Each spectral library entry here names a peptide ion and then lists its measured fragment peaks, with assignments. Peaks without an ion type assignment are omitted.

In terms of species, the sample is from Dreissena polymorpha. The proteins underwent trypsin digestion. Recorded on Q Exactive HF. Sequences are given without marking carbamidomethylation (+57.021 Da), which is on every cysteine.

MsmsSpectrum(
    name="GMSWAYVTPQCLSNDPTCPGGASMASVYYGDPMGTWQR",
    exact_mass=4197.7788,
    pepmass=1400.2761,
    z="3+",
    mz=[303.178, 327.144, 341.127, 345.155, 359.138, 364.188, 370.172, 386.149, 421.188, 472.229, 489.260, 499.231, 501.214, 505.225, 515.207, 533.220, 586.262, 590.301, 647.326, 678.275, 687.306, 696.282, 767.351, 777.342, 778.359, 795.347, 857.405, 858.400, 875.420, 878.392, 896.394, 916.386, 990.441, 1030.452, 1047.468, 1065.974, 1210.530, 1356.583, 1373.597, 1472.665, 1559.697, 1630.734, 1761.759, 1848.823, 2130.948, 2489.060, 2490.066],
    int=[6, 3, 2, 3, 2, 1, 1, 6, 1, 3, 7, 3, 1, 1, 3, 1, 2, 3, 11, 3, 1, 3, 3, 3, 3, 3, 4, 4, 100, 5, 4, 8, 5, 1, 23, 3, 22, 2, 34, 8, 14, 9, 3, 6, 8, 3, 5],
    label=["y2", "internal SWA-H2O", "internal PTC-H2O", "internal SWA", "internal PTC", "internal YVT", "internal PGGAS", "internal PQC", "internal WAY", "y3-NH3", "y3", "internal PQCL", "internal PGGASM", "a5", "b5-H2O", "b5", "internal PQCLS", "y4", "y5", "b6-H2O", "y11++", "b6", "a7", "b7-H2O", "y6", "b7", "y7-H2O", "y7-NH3", "y7", "b8-H2O", "b8", "y16-NH3++", "y8", "y9-NH3", "y9", "y20++", "y10", "y11-NH3", "y11", "y12", "y13", "y14", "y15", "y16", "y20", "y23", "y23 isotope"]
)
Estimated confidence: strong

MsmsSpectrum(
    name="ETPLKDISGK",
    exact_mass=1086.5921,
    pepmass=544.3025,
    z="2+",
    mz=[84.045, 84.081, 86.097, 88.040, 101.108, 102.056, 129.102, 130.086, 147.113, 183.149, 186.124, 203.103, 204.134, 211.145, 213.087, 231.098, 291.166, 339.240, 404.250, 420.252, 429.258, 454.266, 479.784, 519.278, 535.296, 567.349, 629.364, 647.372, 666.339, 760.459, 857.511],
    int=[12, 46, 47, 3, 3, 10, 76, 13, 29, 40, 6, 33, 21, 10, 20, 15, 22, 4, 24, 4, 100, 12, 10, 30, 14, 10, 3, 58, 4, 27, 46],
    label=["imm(E-H2O)", "imm(K-NH3)", "imm(L/I)", "imm(D)", "imm(K)", "a1", "y1-H2O", "y1-NH3", "y1", "internal PL-CO", "y2-H2O", "a2", "y2", "internal PL", "b2-H2O", "b2", "y3", "internal PLK", "y4", "y8-H2O++", "y8++", "internal PLKD", "y9++", "y5", "prec-H2O++", "internal PLKDI", "y6-H2O", "y6", "b6-H2O", "y7", "y8"]
)
Estimated confidence: very strong

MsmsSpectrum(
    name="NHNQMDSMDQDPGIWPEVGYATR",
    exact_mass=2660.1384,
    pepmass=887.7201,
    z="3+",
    mz=[199.108, 213.086, 227.103, 235.083, 244.094, 252.111, 268.166, 270.108, 326.170, 347.203, 349.125, 359.120, 366.153, 383.192, 446.730, 454.244, 494.212, 539.770, 567.287, 601.214, 625.253, 666.355, 723.251, 740.282, 795.398, 809.289, 810.277, 827.315, 875.435, 892.454, 940.345, 958.357, 1060.515, 1061.513, 1073.377, 1078.531, 1184.414, 1191.612, 1248.636, 1299.448, 1316.459, 1345.696, 1470.537, 1583.622],
    int=[7, 2, 6, 3, 5, 13, 12, 7, 2, 3, 2, 7, 2, 2, 7, 6, 8, 2, 17, 2, 5, 18, 3, 7, 9, 2, 3, 8, 3, 100, 2, 5, 2, 6, 7, 51, 2, 2, 6, 8, 18, 18, 6, 3],
    label=["internal PE-CO", "internal DP", "internal PE", "b2-NH3", "internal DQ", "b2", "internal PGI", "internal DPG", "internal PEV", "y3", "b3-NH3", "internal DQD", "b3", "internal DPGI", "y8++", "internal PGIW", "b4", "y9++", "y5", "b10++", "b5", "y6", "b6-NH3", "b6", "y7", "b7-H2O", "b7-NH3", "b7", "y8-NH3", "y8", "b8-H2O", "b8", "y9-H2O", "y9-NH3", "b9", "y9", "b10-NH3", "y10", "y11", "b11-NH3", "b11", "y12", "b13", "b14"]
)
Estimated confidence: very strong

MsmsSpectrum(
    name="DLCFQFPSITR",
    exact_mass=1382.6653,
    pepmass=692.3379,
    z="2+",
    mz=[101.071, 120.081, 133.043, 175.119, 201.123, 211.108, 229.118, 276.167, 298.174, 389.150, 436.164, 476.284, 573.336, 702.396, 703.374, 720.404, 831.440, 848.463, 995.532, 1155.562],
    int=[12, 40, 100, 31, 83, 3, 32, 14, 4, 32, 14, 8, 99, 3, 8, 69, 27, 55, 65, 22],
    label=["imm(Q)", "imm(F)", "imm(C(cam))", "y1", "a2", "b2-H2O", "b2", "y2", "internal PSI", "b3", "internal CFQ", "y4", "y5", "y6-H2O", "y6-NH3", "y6", "y7-NH3", "y7", "y8", "y9"]
)
Estimated confidence: very strong

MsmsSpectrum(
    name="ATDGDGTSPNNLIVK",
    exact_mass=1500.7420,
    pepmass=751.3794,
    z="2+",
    mz=[129.102, 130.086, 145.097, 147.113, 155.081, 173.092, 246.181, 256.093, 270.107, 274.103, 288.083, 288.118, 326.145, 327.127, 359.265, 389.129, 413.176, 439.230, 460.167, 472.345, 552.312, 586.391, 600.227, 618.230, 651.381, 797.490, 884.520, 985.566, 1042.590, 1157.624, 1329.663],
    int=[55, 28, 58, 41, 38, 48, 43, 8, 29, 8, 11, 10, 11, 6, 20, 11, 9, 38, 6, 15, 25, 9, 6, 6, 10, 100, 65, 18, 46, 10, 18],
    label=["y1-H2O", "y1-NH3", "a2", "y1", "b2-H2O", "b2", "y2", "internal TDG-H2O", "b3-H2O", "internal TDG", "internal DGD", "b3", "internal PNN", "b4-H2O", "y3", "internal TDGD", "internal SPNN", "internal PNNL", "b5", "y4", "internal PNNLI", "y5", "b7-H2O", "b7", "internal PNNLIV", "y7", "y8", "y9", "y10", "y11", "y13"]
)
Estimated confidence: very strong

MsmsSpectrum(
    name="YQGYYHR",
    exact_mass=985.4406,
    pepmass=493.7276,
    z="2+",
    mz=[84.045, 101.071, 110.072, 112.087, 136.076, 158.093, 175.119, 274.120, 275.103, 292.128, 295.150, 312.177, 349.149, 403.684, 475.245, 638.297, 678.301, 695.325, 806.356, 823.382],
    int=[9, 6, 19, 2, 100, 2, 22, 5, 3, 5, 3, 8, 2, 7, 11, 3, 2, 42, 8, 3],
    label=["imm(Q-NH3)", "imm(Q)", "imm(H)", "imm(R-NH3)", "imm(Y)", "y1-NH3", "y1", "b2-H2O", "b2-NH3", "b2", "y2-NH3", "y2", "b3", "y6-NH3++", "y3", "y4", "y5-NH3", "y5", "y6-NH3", "y6"]
)
Estimated confidence: very strong